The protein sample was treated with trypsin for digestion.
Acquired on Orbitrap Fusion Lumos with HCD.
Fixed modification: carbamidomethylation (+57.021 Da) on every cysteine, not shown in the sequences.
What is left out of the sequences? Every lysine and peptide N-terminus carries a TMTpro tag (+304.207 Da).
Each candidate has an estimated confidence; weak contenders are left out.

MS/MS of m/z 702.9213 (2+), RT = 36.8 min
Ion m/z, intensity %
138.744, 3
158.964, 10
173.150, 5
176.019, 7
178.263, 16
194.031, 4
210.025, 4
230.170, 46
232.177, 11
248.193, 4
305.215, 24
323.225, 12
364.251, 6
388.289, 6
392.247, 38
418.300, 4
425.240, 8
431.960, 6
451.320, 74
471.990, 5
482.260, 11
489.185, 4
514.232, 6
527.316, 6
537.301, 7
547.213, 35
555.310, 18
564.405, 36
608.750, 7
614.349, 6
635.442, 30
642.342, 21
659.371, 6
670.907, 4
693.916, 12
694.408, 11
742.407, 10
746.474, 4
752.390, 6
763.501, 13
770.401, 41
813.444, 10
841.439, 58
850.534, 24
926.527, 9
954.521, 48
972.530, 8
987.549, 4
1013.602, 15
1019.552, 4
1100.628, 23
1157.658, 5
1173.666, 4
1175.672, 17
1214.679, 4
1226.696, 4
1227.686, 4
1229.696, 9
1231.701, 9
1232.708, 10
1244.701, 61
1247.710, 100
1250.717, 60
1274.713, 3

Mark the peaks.
y1 (451.320), y2 (564.405), y3 (635.442), y4 (763.501), y5 (850.534), y6 (1013.602), b1 (392.247), b2 (555.310), b3 (642.342), b4 (770.401), b5 (841.439), b6 (954.521), y4-NH3 (746.474), b2-H2O (537.301), b4-H2O (752.390), a1 (364.251), a2 (527.316), a3 (614.349), a4 (742.407), a5 (813.444), a6 (926.527), parent-H2O++ (693.916), parent-NH3++ (694.408), whole tag (305.215)

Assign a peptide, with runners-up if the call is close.
SYSQALK
Est. probability: 0.99

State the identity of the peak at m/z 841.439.
Assignment for m/z 841.439: b5, i.e. the first 5 residues (SYSQA), charge 1+.

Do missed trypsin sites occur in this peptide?
Zero missed sites.

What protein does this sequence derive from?
Protein unc-45 homolog B (Unc45b, Q8CGY6), residues 28 to 34.